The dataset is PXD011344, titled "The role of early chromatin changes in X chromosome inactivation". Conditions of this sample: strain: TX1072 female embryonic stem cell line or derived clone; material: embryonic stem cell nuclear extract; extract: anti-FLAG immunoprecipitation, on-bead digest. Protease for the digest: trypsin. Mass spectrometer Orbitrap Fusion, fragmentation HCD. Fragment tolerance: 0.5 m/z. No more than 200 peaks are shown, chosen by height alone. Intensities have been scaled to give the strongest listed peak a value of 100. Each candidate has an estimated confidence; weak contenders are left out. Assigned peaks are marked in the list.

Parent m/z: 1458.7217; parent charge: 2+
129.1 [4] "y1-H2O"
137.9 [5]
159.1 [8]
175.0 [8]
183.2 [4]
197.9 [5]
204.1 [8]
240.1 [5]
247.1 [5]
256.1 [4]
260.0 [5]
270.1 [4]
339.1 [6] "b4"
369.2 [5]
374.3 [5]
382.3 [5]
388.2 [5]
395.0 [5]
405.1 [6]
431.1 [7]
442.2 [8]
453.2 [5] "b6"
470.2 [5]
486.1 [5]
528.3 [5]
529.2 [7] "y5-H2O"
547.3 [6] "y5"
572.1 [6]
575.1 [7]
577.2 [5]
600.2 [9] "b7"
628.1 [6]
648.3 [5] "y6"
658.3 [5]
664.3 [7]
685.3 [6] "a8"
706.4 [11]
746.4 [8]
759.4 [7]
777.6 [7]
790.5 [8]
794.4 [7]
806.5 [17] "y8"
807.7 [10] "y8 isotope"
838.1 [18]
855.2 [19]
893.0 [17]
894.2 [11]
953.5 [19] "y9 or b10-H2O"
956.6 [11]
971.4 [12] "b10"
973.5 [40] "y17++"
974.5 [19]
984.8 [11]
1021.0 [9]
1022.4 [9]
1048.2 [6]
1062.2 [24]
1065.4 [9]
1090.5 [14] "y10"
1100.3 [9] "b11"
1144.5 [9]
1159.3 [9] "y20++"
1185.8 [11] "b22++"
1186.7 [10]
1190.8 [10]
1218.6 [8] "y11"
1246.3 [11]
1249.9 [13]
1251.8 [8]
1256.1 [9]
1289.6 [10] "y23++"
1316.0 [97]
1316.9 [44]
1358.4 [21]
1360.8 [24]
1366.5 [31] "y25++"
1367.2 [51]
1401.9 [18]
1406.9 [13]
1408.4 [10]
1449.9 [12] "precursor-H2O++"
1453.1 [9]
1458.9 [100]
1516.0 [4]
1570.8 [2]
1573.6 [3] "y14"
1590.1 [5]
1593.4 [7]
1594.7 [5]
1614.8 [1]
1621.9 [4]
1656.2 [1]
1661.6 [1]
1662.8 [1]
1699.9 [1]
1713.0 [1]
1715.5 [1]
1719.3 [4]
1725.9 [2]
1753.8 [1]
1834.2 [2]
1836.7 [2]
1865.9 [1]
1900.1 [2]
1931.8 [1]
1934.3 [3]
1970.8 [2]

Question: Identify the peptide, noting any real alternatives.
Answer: ALPGGGFIEEEKDELLQHFSATNQASK
Confidence: 99%
Alternatives: none

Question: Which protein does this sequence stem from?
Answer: RNA-binding protein 27 (Rbm27, Q5SFM8), residues 977 to 1003.